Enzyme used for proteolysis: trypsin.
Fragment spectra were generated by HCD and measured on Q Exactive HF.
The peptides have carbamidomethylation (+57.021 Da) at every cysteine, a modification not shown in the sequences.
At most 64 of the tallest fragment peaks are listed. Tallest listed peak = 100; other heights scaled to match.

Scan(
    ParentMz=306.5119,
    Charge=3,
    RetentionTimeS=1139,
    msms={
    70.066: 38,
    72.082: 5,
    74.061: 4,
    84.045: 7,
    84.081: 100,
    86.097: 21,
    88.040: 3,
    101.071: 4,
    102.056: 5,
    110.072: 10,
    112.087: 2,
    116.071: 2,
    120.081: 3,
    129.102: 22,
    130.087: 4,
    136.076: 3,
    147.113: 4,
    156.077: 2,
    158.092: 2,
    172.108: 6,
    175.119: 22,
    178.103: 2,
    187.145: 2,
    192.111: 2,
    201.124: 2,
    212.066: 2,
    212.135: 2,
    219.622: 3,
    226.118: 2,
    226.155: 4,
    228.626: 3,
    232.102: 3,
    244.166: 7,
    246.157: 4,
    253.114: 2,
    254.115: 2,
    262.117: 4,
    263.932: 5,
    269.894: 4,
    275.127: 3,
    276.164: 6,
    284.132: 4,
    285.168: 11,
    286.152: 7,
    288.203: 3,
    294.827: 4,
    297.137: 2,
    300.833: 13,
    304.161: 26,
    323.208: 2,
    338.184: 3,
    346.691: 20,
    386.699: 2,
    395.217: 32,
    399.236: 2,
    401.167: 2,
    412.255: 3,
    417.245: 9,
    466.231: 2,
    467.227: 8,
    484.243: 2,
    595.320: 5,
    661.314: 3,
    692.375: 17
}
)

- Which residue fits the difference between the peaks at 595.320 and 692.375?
  The spacing of 97.055 matches proline (P), whose residue mass is 97.053.

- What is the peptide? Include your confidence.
  KPPKYER 0.99

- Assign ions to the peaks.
  immonium K-NH3 at 84.08; immonium P at 70.07; y(6)^2 at 395.22; y(2) at 304.16; y(1) at 175.12; y(5)^2 at 346.69; y(5) at 692.38; precursor-NH3^3 at 300.83; y(3) at 467.23; immonium E-H2O at 84.05; y(2)-H2O at 286.15; immonium E at 102.06; y(4) at 595.32; b(2) at 226.16; immonium Y at 136.08; immonium R-NH3 at 112.09; y(6)-NH3^2 at 386.70; b(3) at 323.21; y(1)-NH3 at 158.09